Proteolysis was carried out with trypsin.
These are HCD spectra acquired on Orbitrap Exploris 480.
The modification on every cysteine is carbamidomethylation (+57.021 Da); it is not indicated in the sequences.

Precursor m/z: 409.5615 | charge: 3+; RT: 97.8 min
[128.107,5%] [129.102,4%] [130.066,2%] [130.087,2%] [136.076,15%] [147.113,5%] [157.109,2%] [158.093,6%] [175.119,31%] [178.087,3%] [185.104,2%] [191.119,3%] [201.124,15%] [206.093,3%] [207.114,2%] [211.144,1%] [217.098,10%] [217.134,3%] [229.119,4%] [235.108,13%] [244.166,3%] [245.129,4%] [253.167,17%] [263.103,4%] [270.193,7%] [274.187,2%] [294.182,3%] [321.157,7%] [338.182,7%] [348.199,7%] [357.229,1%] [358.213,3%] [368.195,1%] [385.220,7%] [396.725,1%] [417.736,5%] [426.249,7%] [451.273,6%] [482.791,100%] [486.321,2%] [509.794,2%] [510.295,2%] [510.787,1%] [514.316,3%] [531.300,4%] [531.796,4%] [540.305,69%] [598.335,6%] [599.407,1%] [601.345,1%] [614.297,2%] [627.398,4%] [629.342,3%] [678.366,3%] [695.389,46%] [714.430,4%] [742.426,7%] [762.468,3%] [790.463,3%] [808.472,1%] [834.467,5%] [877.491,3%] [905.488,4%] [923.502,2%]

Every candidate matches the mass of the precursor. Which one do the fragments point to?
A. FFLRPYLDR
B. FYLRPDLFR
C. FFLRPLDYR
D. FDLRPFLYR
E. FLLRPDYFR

Result: D, FDLRPFLYR. Matching the b and y ions to the spectrum gives 2 for A, 3 for B, 3 for C, 10 for D and 5 for E.

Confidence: high
Explained peaks: 482.791 y7^2+; 540.305 y8^2+; 695.389 y5; 175.119 y1; 136.076 immonium Y; 201.124 DL-CO internal; 235.108 a2; 385.220 DLR internal; 426.249 y6^2+; 270.193 LR internal; 348.199 y5^2+; 321.157 y2-NH3; 338.182 y2; 158.093 y1-NH3; 598.335 y4; 417.736 y6-NH3^2+; 834.467 y6-NH3; 245.129 PF internal; 263.103 b2; 531.796 y8-NH3^2+; 531.300 y8-H2O^2+; 229.119 DL internal; 629.342 b5; 217.134 PF-CO internal; 678.366 y5-NH3; 358.213 PFL internal; 514.316 LRPF internal; 157.109 y1-H2O; 601.345 a5